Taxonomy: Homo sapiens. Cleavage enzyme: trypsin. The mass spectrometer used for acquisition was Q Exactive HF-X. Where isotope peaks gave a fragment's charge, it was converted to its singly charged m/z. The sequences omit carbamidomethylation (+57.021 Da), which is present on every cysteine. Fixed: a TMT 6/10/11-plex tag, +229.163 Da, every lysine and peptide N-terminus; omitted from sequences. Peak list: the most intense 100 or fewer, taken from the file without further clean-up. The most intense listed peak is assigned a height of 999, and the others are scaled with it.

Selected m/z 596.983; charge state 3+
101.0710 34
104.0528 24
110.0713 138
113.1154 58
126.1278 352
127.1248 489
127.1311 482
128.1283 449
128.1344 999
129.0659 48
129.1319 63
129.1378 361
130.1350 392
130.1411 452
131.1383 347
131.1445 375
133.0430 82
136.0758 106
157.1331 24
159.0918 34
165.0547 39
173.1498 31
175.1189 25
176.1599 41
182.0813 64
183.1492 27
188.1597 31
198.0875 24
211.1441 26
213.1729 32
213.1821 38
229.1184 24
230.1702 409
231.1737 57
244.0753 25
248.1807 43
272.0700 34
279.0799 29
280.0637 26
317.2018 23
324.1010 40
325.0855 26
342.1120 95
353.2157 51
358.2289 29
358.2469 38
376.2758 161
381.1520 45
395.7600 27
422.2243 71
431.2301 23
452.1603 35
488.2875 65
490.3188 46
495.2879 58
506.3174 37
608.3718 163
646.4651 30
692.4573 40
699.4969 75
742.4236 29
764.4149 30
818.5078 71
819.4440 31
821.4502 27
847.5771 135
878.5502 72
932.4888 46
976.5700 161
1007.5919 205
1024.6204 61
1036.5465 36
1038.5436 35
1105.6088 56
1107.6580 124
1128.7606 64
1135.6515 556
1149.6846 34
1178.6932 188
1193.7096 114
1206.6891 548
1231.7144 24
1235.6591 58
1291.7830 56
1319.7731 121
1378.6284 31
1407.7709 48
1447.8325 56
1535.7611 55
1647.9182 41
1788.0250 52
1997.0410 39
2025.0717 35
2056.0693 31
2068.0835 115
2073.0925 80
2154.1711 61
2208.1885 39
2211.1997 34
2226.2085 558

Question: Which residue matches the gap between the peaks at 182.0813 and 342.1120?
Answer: The step is 160.0307; cysteine (C) with carbamidomethylation has residue mass 160.0306 and matches it.

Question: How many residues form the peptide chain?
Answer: 11 residues in total.

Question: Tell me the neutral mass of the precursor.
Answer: It comes to 1787.927 Da, via (m/z − 1.00728) × 3.

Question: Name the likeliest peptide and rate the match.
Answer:
1. AGKYEQAIQCY [very high]

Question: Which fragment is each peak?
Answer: y1+ at 182.0813; y2+ at 342.1120; b2+ at 358.2289; b3++ at 358.2469; b4+ at 878.5502; b5+ at 1007.5919; b6+ at 1135.6515; b7+ at 1206.6891; b8+ at 1319.7731; b9+ at 1447.8325; y2-H2O+ at 324.1010; y3-H2O+ at 452.1603; a6+ at 1107.6580; a7+ at 1178.6932; a8+ at 1291.7830; immonium Q at 101.0710; immonium C(cam) at 133.0430; immonium Y at 136.0758; intact tag at 230.1702; reporter ion at 126.1278; reporter ion at 127.1248; reporter ion at 127.1311; reporter ion at 128.1283; reporter ion at 128.1344; reporter ion at 129.1319; reporter ion at 129.1378; reporter ion at 130.1350; reporter ion at 130.1411; reporter ion at 131.1383; reporter ion at 131.1445; intact tag 13C at 231.1737